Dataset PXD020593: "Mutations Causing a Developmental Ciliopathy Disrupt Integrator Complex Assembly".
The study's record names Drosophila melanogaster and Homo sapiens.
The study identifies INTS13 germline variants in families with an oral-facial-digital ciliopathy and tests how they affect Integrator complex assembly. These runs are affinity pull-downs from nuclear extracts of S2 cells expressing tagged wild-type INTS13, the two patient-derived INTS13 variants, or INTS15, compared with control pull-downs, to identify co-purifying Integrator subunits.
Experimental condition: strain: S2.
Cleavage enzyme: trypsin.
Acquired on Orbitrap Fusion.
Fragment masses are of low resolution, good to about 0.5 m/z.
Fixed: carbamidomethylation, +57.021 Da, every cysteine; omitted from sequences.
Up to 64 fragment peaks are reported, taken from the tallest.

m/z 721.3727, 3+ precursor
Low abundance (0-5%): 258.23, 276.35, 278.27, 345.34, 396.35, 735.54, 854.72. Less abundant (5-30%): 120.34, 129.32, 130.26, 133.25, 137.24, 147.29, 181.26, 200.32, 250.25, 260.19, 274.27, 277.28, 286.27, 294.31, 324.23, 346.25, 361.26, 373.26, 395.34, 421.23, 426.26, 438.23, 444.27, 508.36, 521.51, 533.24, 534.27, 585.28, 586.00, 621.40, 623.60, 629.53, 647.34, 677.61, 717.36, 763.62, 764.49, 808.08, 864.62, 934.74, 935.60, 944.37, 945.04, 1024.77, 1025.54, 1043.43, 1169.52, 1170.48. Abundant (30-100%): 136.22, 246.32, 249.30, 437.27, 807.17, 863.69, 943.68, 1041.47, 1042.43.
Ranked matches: {"LYCLSGDLAKPCYIITFK": "99%"}
Formula: C100H156N22O27S2
Monoisotopic mass: 2161.0952 Da
Precursor mass error: +0.5 ppm
Explained intensity: 61%
Cleavages seen: 11 of 17
Measured neutral mass: 2161.096 Da
Residues the ladder does not order: L1-Y2, G6-D7, L8-A9, P11-I14
Ions assigned:
* 136.22 = Imm-Y
* 147.29 = y1
* 249.30 = a2
* 276.35 = y2-H2O
* 277.28 = b2
* 294.31 = y2
* 395.34 = y3
* 396.35 = y3 13C
* 437.27 = b3
* 438.23 = b3 13C
* 508.36 = y4
* 521.51 = y8++
* 585.28 = y9++
* 677.61 = y11++
* 763.62 = y13++
* 807.17 = y14++
* 854.72 = y15-H2O++
* 863.69 = y15++
* 943.68 = y16++
* 1041.47 = y8
* 1042.43 = y8 13C